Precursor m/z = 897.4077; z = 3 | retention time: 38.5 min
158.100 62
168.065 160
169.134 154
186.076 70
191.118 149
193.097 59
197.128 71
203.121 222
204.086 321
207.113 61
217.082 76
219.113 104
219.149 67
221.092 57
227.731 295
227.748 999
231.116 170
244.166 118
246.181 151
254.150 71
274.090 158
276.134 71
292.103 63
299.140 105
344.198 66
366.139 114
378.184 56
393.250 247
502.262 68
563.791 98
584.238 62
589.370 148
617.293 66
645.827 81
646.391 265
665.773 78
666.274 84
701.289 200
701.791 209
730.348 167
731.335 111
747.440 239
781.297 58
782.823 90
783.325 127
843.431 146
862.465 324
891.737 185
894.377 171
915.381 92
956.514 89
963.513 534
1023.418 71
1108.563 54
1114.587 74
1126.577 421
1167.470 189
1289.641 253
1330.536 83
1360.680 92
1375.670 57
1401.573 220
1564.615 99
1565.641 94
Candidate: AFGSSGGGC[Carbamidomethyl]ISEGYAYYTDTGPVFVK
Confidence in the match: high
Modifications: carbamidomethylation on C9 | Elemental formula: C121H172N28O40S | Monoisotopic mass: 2689.2006 Da | Share of listed intensity explained: 46% | Residues whose order the peaks leave open: A1-F2, S4-C9, S11-G13, P22-V23, V25-K26
Identified fragments: 191.118 = a2; 193.097 = GY-CO internal; 197.128 = y3²⁺; 217.082 = SE internal; 219.113 = b2; 221.092 = GY internal; 246.181 = y2; 254.150 = GPV internal; 276.134 = b3; 344.198 = PVF internal; 393.250 = y3; 563.791 = y10²⁺; 589.370 = y5; 646.391 = y6; 747.440 = y7; 781.297 = b9; 862.465 = y8; 891.737 = parent-NH3³⁺; 894.377 = b10; 963.513 = y9; 1108.563 = y10-H2O; 1126.577 = y10; 1167.470 = b13; 1289.641 = y11; 1330.536 = b14; 1360.680 = y12; 1401.573 = b15

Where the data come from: Peptides were generated by digestion with trypsin. The technique used to fragment the peptides was HCD.